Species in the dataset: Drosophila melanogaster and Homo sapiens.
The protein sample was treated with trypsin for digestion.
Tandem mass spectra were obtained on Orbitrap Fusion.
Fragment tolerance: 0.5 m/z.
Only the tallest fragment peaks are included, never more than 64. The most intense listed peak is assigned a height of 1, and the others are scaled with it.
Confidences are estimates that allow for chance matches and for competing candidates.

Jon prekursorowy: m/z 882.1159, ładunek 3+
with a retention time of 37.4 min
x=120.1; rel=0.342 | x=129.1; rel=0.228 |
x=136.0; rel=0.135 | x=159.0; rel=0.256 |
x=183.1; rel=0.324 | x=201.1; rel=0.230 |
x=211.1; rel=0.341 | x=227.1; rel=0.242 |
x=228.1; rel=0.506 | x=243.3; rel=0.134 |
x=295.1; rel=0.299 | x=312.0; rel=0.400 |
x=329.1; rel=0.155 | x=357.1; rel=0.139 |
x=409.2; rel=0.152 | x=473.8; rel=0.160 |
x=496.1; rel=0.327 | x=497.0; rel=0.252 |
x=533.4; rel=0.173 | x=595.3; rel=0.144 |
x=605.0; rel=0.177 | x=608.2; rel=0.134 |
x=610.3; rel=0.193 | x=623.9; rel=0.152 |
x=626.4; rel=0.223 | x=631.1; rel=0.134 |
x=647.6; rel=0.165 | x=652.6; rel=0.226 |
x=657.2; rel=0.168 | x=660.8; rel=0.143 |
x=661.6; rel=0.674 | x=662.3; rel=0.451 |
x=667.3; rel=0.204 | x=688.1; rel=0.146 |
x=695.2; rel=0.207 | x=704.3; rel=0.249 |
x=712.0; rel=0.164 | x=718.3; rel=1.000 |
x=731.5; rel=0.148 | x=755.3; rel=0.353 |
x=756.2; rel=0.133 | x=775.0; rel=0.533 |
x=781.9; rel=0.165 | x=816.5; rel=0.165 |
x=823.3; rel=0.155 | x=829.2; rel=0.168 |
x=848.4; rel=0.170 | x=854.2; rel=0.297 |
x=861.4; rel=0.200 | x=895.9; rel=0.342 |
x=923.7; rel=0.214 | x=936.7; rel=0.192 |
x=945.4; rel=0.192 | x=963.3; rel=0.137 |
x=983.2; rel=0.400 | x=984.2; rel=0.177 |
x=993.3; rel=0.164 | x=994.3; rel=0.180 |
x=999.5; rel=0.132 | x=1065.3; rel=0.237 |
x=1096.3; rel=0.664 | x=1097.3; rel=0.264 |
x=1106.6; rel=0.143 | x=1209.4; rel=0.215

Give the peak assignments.
159.0 is imm W, 201.1 is b2, 312.0 is b3-18, 409.2 is y3 or b4-18, 496.1 is y4, 533.4 is b9^2, 626.4 is b10^2, 661.6 is y11^2 or b11^2, 718.3 is b12^2, 755.3 is y6, 756.2 is y6 M+1, 775.0 is b13^2, 854.2 is y7, 895.9 is b15^2, 923.7 is y15^2, 945.4 is b16^2, 983.2 is y8, 984.2 is y8 M+1, 1065.3 is b9, 1096.3 is y9, 1097.3 is y9 M+1, 1209.4 is y10

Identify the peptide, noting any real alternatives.
ISEPMKLEHWALLLEVMQSMMK [almost certain]